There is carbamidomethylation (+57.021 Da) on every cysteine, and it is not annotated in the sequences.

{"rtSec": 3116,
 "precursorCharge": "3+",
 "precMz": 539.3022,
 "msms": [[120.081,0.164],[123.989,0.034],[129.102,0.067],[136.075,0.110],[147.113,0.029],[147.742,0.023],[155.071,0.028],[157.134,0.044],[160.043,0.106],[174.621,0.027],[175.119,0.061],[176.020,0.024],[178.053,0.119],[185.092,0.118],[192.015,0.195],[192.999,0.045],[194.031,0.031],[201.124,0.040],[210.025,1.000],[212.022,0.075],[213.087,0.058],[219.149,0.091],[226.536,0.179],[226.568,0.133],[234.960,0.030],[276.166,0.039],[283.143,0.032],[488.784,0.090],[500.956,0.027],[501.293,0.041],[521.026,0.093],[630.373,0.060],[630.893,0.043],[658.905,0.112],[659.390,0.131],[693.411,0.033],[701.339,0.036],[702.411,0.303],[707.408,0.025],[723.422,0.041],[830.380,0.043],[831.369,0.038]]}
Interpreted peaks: 175.12 [y1], 185.09 [a2], 213.09 [b2], 276.17 [y2], 488.78 [y9++], 630.37 [y12++], 658.91 [y13++], 693.41 [y14-H2O++], 702.41 [y14++], 723.42 [y7]
Sequence: DPSGGLLPRPPPVGTR, very likely, 90%
Mods: none
Formula: C71H118N22O21
Cleavages seen: 7 of 15
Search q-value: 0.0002
Source protein: Protein kinase domain-containing protein (FOMPIDRAFT_1116483, S8FPT0)
Location: 30-45
Measured neutral mass: 1614.885 Da
Order taken from the database: D1-P2, G5-L7, P8-R9, P10-G14

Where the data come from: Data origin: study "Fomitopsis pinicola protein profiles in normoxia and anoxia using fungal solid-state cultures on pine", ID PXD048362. Derived from Fomitopsis pinicola. Protease: trypsin. Tandem mass spectra were obtained on Orbitrap Exploris 480.